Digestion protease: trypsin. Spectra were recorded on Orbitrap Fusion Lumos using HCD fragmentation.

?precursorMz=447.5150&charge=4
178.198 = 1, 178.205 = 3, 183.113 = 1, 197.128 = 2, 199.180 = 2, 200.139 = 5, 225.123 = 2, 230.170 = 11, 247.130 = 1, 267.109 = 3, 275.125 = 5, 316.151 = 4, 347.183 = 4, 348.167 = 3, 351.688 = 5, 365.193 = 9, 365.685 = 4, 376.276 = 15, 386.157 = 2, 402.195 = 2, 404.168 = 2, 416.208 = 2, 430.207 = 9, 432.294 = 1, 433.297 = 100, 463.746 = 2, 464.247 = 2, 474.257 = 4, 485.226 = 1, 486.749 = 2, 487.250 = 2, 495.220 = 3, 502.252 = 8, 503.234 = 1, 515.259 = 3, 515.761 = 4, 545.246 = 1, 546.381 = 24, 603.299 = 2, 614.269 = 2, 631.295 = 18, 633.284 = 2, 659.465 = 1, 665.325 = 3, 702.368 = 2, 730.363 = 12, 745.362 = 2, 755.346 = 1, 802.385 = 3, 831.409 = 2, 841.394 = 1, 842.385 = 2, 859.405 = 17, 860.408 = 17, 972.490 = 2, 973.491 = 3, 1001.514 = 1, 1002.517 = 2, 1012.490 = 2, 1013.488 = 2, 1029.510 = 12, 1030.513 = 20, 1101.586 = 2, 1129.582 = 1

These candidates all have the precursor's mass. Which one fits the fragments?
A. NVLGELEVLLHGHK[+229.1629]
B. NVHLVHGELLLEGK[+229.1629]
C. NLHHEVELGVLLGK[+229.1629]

Chosen: C (NLHHEVELGVLLGK[+229.1629]). Counting the matched b and y ions gives 1 for A, 2 for B and 16 for C.

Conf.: confident
Marked peaks:
ion	m/z
y(1)	376.276
y(2)	433.297
y(3)	546.381
y(4)	659.465
b(3)	365.193
b(4)	502.252
b(5)	631.295
b(5)(2+)	316.151
b(6)	730.363
b(6)(2+)	365.685
b(7)	859.405
b(7)(2+)	430.207
b(8)	972.490
b(8)(2+)	486.749
b(9)	1029.510
b(9)(2+)	515.259
b(3)-18	347.183
b(3)-17	348.167
b(4)-17	485.226
b(5)-17	614.269
b(7)-18	841.394
b(7)-17	842.385
b(9)-17	1012.490
a(2)	200.139
a(4)	474.257
a(5)	603.299
a(6)	702.368
a(7)	831.409
a(9)	1001.514
internal-HH-28	247.130
internal-HE	267.109
internal-HH	275.125
internal-HHE-18	386.157
internal-HHE	404.168
internal-HEVE	495.220
internal-HHEV	503.234
tag ion	230.170
b(8)(2+)+i	487.250
b(7)+i	860.408
b(9)-17+i	1013.488